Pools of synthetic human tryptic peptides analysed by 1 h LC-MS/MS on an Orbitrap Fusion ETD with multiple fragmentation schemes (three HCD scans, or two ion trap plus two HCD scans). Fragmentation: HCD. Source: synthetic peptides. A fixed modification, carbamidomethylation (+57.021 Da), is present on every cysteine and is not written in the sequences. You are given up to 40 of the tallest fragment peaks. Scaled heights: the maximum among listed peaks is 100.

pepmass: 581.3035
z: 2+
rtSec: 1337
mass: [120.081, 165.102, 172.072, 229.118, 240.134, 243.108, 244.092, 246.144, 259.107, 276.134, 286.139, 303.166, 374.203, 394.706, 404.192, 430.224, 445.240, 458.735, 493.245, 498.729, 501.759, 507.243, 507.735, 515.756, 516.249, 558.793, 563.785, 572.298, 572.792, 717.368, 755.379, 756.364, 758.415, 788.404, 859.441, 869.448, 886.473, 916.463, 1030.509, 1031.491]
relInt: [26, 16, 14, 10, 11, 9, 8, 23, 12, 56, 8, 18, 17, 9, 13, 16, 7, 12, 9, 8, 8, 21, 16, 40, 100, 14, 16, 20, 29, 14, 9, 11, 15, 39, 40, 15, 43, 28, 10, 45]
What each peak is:
ion	m/z
y_2	246.14
y_3	303.17
y_4	374.20
y_5	445.24
y_8	758.42
y_9	886.47
b_2	276.13
b_3	404.19
b_6	717.37
b_7	788.40
b_7++	394.71
b_8	859.44
b_8++	430.22
b_9	916.46
b_9++	458.74
b_10	1030.51
b_10++	515.76
y_2-NH3	229.12
y_3-NH3	286.14
y_9-NH3	869.45
b_2-NH3	259.11
b_10-NH3++	507.24
p-H2O++	572.30
p-NH3++	572.79
internal-GN	172.07
internal-AGN	243.11
immonium F	120.08
Possible identities:
1. FQQKNAAAGNL (prob. 0.99)
Modified residues: none
Calculated monoisotopic mass: 1160.5938 Da
Precursor mass error: -1.2 ppm
Bond coverage: 7 of 10
Observed mass: 1160.592 Da
Order taken from the database: F1-Q2, K4-A6